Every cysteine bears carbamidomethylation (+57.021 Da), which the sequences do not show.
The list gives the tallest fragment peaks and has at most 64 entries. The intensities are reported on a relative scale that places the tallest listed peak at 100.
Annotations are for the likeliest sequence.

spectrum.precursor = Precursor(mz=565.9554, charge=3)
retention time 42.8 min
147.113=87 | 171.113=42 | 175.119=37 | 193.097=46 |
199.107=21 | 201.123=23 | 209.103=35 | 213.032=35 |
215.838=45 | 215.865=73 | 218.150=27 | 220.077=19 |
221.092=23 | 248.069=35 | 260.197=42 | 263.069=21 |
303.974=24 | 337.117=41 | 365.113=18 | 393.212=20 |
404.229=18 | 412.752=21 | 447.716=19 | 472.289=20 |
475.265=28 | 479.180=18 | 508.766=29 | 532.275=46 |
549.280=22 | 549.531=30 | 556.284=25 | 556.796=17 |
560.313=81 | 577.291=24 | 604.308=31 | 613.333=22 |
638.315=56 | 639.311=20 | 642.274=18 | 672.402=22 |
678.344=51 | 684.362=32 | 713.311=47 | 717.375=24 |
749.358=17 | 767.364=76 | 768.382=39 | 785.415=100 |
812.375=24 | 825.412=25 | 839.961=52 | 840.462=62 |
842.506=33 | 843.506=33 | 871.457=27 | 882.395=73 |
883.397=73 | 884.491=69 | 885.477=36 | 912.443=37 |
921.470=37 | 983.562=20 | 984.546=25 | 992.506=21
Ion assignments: 147.113 [y1] | 171.113 [a2] | 199.107 [b2] | 260.197 [y2] | 393.212 [y7^2] | 532.275 [y15^3] | 613.333 [y5] | 642.274 [b6] | 684.362 [y6] | 713.311 [b7] | 768.382 [y7-NH3] | 785.415 [y7] | 812.375 [b8] | 884.491 [y8] | 983.562 [y9]
Call: TPEDAQAVVTAHSEIK
Confidence in the match: confident
Not ruled out: none
Theoretical neutral mass: 1694.8475 Da
Bonds covered: 10 of 15
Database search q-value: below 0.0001
Order not shown by the fragments: E3-Q6, H12-E14
Another precursor seems to contribute: GYSFTTTAER [z=2] - 175.119 [y1] | 221.092 [b2] | 577.291 [y5] | 678.344 [y6] | 825.412 [y7] | 912.443 [y8]

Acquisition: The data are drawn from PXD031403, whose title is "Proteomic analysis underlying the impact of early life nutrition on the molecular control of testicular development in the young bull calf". Source organism: Bos taurus. Sample conditions: material: testes parenchyma. The enzyme used for digestion was trypsin. MS/MS on Q Exactive, fragmentation by HCD.